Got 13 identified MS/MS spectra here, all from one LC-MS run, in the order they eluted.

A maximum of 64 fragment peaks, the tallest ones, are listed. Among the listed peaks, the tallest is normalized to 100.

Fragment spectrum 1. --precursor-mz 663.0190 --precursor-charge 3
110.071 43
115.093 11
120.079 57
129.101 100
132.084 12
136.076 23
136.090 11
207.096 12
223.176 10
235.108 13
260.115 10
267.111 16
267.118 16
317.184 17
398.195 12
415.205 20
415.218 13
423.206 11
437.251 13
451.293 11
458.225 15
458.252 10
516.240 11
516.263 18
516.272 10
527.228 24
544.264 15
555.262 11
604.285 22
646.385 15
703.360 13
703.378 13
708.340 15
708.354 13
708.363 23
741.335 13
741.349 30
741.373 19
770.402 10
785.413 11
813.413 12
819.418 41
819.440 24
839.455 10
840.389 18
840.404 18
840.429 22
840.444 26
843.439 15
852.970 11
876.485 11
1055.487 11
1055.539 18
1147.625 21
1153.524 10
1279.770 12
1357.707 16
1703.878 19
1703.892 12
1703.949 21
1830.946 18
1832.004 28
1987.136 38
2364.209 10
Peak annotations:
555.262 → y4
741.349 → y5
840.404 → y6
1055.539 → y8
415.205 → b3
544.264 → b4
819.418 → b6
1147.625 → b9
1703.892 → b13
1832.004 → b14
267.111 → y2-NH3
398.195 → b3-NH3
527.228 → b4-NH3
458.252 → b7-NH3²⁺
708.363 → b11-NH3²⁺
843.439 → b13-H2O²⁺
516.263 → a4
110.071 → imm. H
120.079 → imm. F
Best hit: (pyro)-QFREFKLSKVWRDQH
Confidence: 99%
Also possible: none close
Chemical formula: C92H135N27O23; Theoretical neutral mass: 1986.0224 Da; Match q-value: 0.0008; Protein match: Transferrin receptor protein 1 (TFRC, P02786); Protein positions: 172-186

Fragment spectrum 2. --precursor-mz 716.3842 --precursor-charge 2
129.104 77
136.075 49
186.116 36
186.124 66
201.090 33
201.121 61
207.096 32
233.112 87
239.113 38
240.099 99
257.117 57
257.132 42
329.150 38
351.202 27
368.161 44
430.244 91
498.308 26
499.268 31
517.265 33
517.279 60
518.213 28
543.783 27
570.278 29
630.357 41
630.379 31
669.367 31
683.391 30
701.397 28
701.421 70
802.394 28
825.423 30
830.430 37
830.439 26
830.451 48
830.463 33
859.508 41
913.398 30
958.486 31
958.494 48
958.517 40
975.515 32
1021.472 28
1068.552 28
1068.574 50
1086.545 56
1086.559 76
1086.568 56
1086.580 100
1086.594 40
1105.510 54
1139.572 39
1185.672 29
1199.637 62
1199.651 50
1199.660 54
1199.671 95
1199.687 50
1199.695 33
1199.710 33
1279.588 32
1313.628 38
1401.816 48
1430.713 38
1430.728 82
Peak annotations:
233.112 → y2
802.394 → y7
186.124 → b2
430.244 → b4
517.279 → b5
630.357 → b6
701.397 → b7
351.202 → b7²⁺
830.439 → b8
958.494 → b9
1086.559 → b10
543.783 → b10²⁺
1199.651 → b11
499.268 → b5-H2O
683.391 → b7-H2O
1068.552 → b10-H2O
Best hit: GKMLSLAEQQLVD
Confidence: 99%
Also possible: none close
Chemical formula: C61H106N16O21S; Theoretical neutral mass: 1430.7439 Da; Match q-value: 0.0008; Protein match: Pro-cathepsin H (CTSH, P09668); Protein positions: 159-171

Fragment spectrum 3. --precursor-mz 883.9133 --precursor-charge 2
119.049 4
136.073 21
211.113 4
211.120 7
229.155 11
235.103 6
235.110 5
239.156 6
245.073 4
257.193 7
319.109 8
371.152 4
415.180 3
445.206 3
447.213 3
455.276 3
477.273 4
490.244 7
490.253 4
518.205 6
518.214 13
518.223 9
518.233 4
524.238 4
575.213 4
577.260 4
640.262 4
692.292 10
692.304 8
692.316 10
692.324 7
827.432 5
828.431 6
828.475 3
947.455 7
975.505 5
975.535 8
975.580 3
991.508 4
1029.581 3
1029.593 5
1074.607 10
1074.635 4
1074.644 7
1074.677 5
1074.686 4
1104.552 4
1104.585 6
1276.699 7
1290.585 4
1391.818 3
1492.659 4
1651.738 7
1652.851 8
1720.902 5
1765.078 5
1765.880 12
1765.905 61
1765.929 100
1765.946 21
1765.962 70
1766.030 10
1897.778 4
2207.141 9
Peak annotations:
477.273 → y4
828.431 → y7
975.505 → y8
1651.738 → y14
1492.659 → b13
257.193 → y2-H2O
235.110 → a2
Best hit: DFDGDEIFHVDMAKK
Confidence: 90%
Also possible: none close
Chemical formula: C78H115N19O26S; Theoretical neutral mass: 1765.7981 Da; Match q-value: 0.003; Protein match: HLA class II histocompatibility antigen, DR alpha chain (HLA-DRA, P01903); Protein positions: 50-64

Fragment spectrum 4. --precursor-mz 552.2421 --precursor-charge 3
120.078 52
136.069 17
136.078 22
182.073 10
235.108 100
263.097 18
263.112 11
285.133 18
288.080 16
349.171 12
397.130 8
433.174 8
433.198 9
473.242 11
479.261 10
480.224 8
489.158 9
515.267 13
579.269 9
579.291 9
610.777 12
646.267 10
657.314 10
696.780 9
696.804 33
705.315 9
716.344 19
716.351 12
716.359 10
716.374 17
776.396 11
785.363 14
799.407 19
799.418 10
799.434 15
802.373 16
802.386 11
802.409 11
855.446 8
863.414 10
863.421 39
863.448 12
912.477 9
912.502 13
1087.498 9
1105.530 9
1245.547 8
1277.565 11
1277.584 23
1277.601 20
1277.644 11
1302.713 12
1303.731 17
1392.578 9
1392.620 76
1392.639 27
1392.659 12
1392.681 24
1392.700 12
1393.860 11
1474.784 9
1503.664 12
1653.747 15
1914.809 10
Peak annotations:
480.224 → y4
579.291 → y5
716.344 → y6
863.414 → y7
1105.530 → y9
610.777 → y10²⁺
1277.584 → y11
1392.620 → y12
696.804 → y12²⁺
263.097 → b2
799.407 → y7-CH4SO
912.502 → y8-CH4SO
1087.498 → y9-H2O
579.269 → b10-H2O²⁺
235.108 → a2
288.080 → int DGD
433.174 → int VDM(ox)A
120.078 → imm. F
Best hit: DFDGDEIFHVDM(ox)AK
Confidence: 99%
Also possible: none close
Chemical formula: C72H103N17O26S; Theoretical neutral mass: 1653.6981 Da; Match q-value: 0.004; Protein match: HLA class II histocompatibility antigen, DR alpha chain (HLA-DRA, P01903); Protein positions: 50-63

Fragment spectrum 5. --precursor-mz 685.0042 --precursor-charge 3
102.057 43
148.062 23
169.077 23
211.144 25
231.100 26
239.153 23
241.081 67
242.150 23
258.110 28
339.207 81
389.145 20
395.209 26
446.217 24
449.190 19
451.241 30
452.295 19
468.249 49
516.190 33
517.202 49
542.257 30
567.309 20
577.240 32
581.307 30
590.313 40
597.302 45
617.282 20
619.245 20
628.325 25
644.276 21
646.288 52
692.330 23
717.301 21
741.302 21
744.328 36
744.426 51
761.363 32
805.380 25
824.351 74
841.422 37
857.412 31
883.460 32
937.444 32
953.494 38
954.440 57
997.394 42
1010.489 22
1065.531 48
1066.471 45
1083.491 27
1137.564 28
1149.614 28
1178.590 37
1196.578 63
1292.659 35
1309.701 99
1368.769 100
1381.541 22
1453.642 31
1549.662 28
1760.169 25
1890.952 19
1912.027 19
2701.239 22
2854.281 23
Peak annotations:
148.062 → y1
744.328 → y6
857.412 → y7
468.249 → b4
597.302 → b5
954.440 → b8
1083.491 → b9
542.257 → b9²⁺
1196.578 → b10
1309.701 → b11
953.494 → b16²⁺
516.190 → y4-H2O
451.241 → b4-NH3
824.351 → b7-NH3
937.444 → b8-NH3
1066.471 → b9-NH3
1178.590 → b10-H2O
1292.659 → b11-NH3
339.207 → int PIQ
102.057 → imm. E
Best hit: QPKNEEDIEIIPIQEEE
Confidence: 90%
Also possible: none close
Chemical formula: C88H141N21O35; Theoretical neutral mass: 2051.9899 Da; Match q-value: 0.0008; Protein match: B-lymphocyte antigen CD20 (MS4A1, P11836); Protein positions: 255-271

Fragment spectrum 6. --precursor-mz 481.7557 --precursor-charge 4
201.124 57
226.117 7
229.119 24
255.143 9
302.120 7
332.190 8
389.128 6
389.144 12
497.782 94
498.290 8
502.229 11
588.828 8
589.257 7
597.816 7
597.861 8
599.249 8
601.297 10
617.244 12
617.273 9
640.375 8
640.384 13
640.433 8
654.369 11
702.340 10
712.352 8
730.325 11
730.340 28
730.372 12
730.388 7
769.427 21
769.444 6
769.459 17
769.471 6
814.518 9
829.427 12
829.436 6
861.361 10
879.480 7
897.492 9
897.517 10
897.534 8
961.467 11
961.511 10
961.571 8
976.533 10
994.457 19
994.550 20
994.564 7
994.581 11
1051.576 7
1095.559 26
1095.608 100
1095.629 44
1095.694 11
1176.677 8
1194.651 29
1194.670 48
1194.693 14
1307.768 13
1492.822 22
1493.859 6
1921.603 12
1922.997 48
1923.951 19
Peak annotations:
640.384 → y5
769.427 → y6
897.492 → y7
994.550 → y8
497.782 → y8²⁺
332.190 → y8³⁺
1095.608 → y9
1194.651 → y10
597.816 → y10²⁺
1307.768 → y11
654.369 → y11²⁺
1493.859 → y12
229.119 → b2
617.244 → b5
730.340 → b6
829.427 → b7
879.480 → y7-H2O
976.533 → y8-H2O
1176.677 → y10-H2O
588.828 → y10-H2O²⁺
599.249 → b5-H2O
712.352 → b6-H2O
201.124 → a2
589.257 → a5
702.340 → a6
226.117 → int PQ
389.144 → int SDW
502.229 → int LSDW
498.290 → y8²⁺+i
Best hit: DLSDWLVTPQESHKLR
Confidence: 99%
Also possible: none close
Chemical formula: C85H134N24O27; Theoretical neutral mass: 1922.9850 Da; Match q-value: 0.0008; Protein match: Nuclear receptor coactivator 4 (NCOA4, Q13772); Protein positions: 300-315

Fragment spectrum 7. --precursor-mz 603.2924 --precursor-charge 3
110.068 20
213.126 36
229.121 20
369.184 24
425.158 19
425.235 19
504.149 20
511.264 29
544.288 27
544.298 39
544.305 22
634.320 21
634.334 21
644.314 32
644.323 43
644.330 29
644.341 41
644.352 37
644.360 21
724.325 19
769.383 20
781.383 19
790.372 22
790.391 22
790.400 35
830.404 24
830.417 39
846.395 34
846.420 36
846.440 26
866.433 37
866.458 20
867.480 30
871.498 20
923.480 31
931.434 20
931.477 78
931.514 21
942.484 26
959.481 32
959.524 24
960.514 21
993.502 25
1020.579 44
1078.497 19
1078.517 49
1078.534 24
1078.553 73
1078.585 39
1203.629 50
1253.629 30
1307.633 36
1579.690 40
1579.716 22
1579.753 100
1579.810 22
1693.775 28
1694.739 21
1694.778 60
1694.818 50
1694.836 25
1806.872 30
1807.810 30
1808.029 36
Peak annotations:
644.341 → y5
830.417 → y6
931.477 → y7
1078.534 → y8
1579.753 → y13
790.372 → y13²⁺
1694.778 → y14
229.121 → b2
781.383 → y13-H2O²⁺
Best hit: LDSDDAIFTWPDREK
Confidence: 90%
Also possible: none close
Chemical formula: C80H118N20O28; Theoretical neutral mass: 1806.8424 Da; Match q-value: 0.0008; Protein match: Dyslexia-associated protein KIAA0319-like protein (KIAA0319L, Q8IZA0); Protein positions: 1007-1021

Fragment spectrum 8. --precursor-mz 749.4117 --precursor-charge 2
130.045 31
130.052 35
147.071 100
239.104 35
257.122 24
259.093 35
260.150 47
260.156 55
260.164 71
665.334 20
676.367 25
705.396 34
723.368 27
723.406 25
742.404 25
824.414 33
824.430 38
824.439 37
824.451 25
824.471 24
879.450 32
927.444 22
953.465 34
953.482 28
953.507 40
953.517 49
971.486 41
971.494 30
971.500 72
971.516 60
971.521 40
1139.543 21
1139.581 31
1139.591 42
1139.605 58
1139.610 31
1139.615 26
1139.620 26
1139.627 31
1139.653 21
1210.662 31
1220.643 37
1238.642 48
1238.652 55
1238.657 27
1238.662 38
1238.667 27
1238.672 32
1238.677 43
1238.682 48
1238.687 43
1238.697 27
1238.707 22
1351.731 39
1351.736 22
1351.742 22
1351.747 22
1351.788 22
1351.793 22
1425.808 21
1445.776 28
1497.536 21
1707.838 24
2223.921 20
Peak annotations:
147.071 → y1
260.164 → y2
723.368 → b8
824.430 → b9
971.494 → b10
1139.581 → b12
1238.652 → b13
1351.736 → b14
676.367 → b14²⁺
130.052 → y1-NH3
953.482 → b10-H2O
1220.643 → b13-H2O
1210.662 → a13
Best hit: GALTSGVHTFPAVLQ
Confidence: 90%
Also possible: none close
Chemical formula: C68H108N18O20; Theoretical neutral mass: 1496.7987 Da; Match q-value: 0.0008

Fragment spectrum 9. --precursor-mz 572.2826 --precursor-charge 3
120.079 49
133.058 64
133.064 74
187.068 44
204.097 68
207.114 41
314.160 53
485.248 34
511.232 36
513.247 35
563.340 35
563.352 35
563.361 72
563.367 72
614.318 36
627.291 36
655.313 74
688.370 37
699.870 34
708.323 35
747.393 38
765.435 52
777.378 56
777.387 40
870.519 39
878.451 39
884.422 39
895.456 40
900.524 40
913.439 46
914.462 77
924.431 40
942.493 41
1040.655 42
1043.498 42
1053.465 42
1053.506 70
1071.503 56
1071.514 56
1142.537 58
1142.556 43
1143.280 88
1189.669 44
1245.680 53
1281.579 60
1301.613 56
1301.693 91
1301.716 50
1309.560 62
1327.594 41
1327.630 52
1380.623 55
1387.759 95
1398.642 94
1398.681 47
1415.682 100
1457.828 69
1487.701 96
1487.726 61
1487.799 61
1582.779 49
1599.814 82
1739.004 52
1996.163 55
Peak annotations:
133.058 → y1
204.097 → y2
708.323 → b6
1071.503 → b9
1142.537 → b10
1327.594 → b12
1398.642 → b13
1582.779 → b15
187.068 → y2-NH3
627.291 → y7-NH3
777.378 → b7-H2O
924.431 → b8-H2O
1053.465 → b9-H2O
1309.560 → b12-H2O
655.313 → b12-H2O²⁺
1380.623 → b13-H2O
1043.498 → a9
120.079 → imm. F
Best hit: EFGRFASFEAQGALAN
Confidence: 90%
Also possible: none close
Chemical formula: C77H111N21O24; Theoretical neutral mass: 1713.8111 Da; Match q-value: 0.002; Protein match: HLA class II histocompatibility antigen, DR alpha chain (HLA-DRA, P01903); Protein positions: 72-87

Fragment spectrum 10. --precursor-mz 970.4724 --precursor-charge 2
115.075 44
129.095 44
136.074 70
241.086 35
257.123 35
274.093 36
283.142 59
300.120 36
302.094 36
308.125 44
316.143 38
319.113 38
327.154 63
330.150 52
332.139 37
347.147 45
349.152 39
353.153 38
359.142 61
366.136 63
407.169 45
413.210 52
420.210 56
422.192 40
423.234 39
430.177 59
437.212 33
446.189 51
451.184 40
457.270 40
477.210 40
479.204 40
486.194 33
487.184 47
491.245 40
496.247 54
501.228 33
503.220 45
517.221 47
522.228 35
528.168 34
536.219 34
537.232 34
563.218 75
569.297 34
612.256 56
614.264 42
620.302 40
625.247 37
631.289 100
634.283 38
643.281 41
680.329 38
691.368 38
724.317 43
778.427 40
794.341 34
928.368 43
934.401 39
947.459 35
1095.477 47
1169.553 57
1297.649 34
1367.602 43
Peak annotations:
420.210 → y4
491.245 → y5
691.368 → y7
1169.553 → y11
1297.649 → y12
300.120 → b3
643.281 → b6
934.401 → b8
274.093 → y3-H2O
496.247 → b5-H2O
136.074 → imm. Y
Best hit: DPSTLEQYDLSSLAKSEG
Confidence: 90%
Also possible: none close
Chemical formula: C82H130N20O34; Theoretical neutral mass: 1938.9058 Da; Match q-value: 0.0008; Protein match: Cation-independent mannose-6-phosphate receptor (IGF2R, P11717); Protein positions: 771-788

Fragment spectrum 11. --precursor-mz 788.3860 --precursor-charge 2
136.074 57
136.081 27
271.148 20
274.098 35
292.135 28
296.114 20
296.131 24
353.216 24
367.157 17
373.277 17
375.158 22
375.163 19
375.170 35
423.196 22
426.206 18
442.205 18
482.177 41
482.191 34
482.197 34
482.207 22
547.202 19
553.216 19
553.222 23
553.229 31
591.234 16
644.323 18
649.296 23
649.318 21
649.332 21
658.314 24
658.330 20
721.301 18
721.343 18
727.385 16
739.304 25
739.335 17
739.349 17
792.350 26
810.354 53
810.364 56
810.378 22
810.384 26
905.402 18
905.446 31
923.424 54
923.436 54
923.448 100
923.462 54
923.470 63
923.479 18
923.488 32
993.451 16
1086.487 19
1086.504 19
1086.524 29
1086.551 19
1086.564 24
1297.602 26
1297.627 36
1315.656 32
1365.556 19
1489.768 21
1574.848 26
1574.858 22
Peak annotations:
739.335 → b8
810.364 → b9
923.448 → b10
1086.504 → b11
1315.656 → b13
296.131 → b3-H2O
367.157 → b4-H2O
482.191 → b5-H2O
553.222 → b6-H2O
721.301 → b8-H2O
792.350 → b9-H2O
905.446 → b10-H2O
1297.602 → b13-H2O
353.216 → int PAAL
136.074 → imm. Y
Best hit: EPSADAPAALYQTIE
Confidence: 90%
Also possible: none close
Chemical formula: C69H106N16O26; Theoretical neutral mass: 1574.7464 Da; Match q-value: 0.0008; Protein match: Integral membrane protein 2B (ITM2B, Q9Y287); Protein positions: 102-116

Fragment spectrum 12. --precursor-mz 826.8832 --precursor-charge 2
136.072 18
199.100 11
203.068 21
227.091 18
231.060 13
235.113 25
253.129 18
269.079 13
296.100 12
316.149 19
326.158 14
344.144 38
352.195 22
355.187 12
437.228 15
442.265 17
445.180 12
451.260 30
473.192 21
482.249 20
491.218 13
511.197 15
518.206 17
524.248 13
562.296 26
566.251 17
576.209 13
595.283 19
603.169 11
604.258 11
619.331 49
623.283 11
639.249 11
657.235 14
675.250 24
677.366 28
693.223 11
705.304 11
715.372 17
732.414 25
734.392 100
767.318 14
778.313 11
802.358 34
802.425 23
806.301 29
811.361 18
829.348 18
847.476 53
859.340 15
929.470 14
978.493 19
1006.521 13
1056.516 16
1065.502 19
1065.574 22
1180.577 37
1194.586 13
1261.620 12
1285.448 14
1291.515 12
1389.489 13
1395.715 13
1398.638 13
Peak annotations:
253.129 → y2
352.195 → y3
451.260 → y4
677.366 → y6
734.392 → y7
847.476 → y8
978.493 → y9
1065.574 → y10
1180.577 → y11
231.060 → b2
344.144 → b3
473.192 → b4
675.250 → b6
806.301 → b7
562.296 → y5-H2O
524.248 → y10-H2O²⁺
657.235 → b6-H2O
203.068 → a2
316.149 → a3
Best hit: DDLEDSMIGPEVVHP
Confidence: 99%
Also possible: none close
Chemical formula: C70H109N17O27S; Theoretical neutral mass: 1651.7400 Da; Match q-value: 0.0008; Protein match: Syndecan-4 (SDC4, P31431); Protein positions: 67-81

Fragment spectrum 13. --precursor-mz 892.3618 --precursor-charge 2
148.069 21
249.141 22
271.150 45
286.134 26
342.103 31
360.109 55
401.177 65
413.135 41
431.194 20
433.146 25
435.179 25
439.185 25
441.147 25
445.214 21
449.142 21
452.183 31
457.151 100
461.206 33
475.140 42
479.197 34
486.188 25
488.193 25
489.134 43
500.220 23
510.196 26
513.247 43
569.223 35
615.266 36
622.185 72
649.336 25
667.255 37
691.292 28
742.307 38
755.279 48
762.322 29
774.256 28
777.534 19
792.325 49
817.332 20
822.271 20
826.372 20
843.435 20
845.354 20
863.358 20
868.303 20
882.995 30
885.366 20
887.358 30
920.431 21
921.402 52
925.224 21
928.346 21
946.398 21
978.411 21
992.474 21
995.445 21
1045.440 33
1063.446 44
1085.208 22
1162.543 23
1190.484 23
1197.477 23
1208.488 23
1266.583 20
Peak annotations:
622.185 → y5
863.358 → y8
691.292 → b6
792.325 → b7
921.402 → b8
1063.446 → b10
1162.543 → b11
360.109 → y3-H2O
489.134 → y4-H2O
774.256 → y7-H2O
1045.440 → b10-H2O
Best hit: ADLEDFTEAAVDEDDE
Confidence: 90%
Also possible: none close
Chemical formula: C73H106N16O36; Theoretical neutral mass: 1782.6956 Da; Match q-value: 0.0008; Protein match: Amyloid beta precursor like protein 2 (APLP2, Q06481); Protein positions: 244-259

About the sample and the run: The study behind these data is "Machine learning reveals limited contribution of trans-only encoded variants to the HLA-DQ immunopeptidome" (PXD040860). Organism of origin: Homo sapiens. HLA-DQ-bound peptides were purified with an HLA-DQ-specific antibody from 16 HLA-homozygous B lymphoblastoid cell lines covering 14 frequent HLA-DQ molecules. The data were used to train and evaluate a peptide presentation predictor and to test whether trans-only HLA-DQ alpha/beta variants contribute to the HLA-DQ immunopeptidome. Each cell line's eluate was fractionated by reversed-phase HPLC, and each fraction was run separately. Recorded for this sample: run type: fraction series; strain: IHW09075; material: HLA-homozygous B lymphoblastoid cells; medium: RPMI with 15% fetal bovine serum and sodium pyruvate; extract: HLA-DQ-bound peptides (SPVL3 antibody affinity eluate); fraction: RP-HPLC fraction 22. Which protease was used? None; the peptides were measured undigested. Mass spectrometer used: TripleTOF 5600.